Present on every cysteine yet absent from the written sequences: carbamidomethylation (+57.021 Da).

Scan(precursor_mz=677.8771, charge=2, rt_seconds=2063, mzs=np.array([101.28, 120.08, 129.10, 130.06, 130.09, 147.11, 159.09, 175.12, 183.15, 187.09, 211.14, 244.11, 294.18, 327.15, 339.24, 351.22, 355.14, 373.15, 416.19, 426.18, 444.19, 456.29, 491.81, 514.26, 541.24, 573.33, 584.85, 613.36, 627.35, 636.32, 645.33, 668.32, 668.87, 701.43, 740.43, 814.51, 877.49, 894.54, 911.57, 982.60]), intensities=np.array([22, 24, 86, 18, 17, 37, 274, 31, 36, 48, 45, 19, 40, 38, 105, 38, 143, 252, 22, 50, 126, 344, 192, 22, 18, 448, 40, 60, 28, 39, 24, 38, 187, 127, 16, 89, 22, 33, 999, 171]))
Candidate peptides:
  EGWAPLKP(ox)TLAR | 0.70
Peak identities:
911.57 → y(8)
573.33 → y(5)
456.29 → y(8)++
159.09 → immonium W
373.15 → b(3)
491.81 → y(9)++
668.87 → prec-H2O++
982.60 → y(9)
355.14 → b(3)-H2O
701.43 → y(6)
444.19 → b(4)
339.24 → internal PLK
814.51 → y(7)
613.36 → y(11)++
426.18 → b(4)-H2O
211.14 → internal PL
584.85 → y(10)++
351.22 → y(6)++
183.15 → internal PL-CO
894.54 → y(8)-NH3
175.12 → y(1)
416.19 → a(4)
244.11 → internal GW
541.24 → b(5)

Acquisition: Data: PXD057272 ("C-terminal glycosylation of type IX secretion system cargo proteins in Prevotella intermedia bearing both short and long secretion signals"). The analysed material came from Prevotella intermedia ATCC 25611 = DSM 20706. Sample details: strain: ATCC 25611; medium: brain-heart infusion and tryptic soy broth with hemin, vitamin K and cysteine; time: 24 h growth. The digestion used trypsin. Instrument used: Orbitrap Fusion Lumos. Fragmentation used: HCD.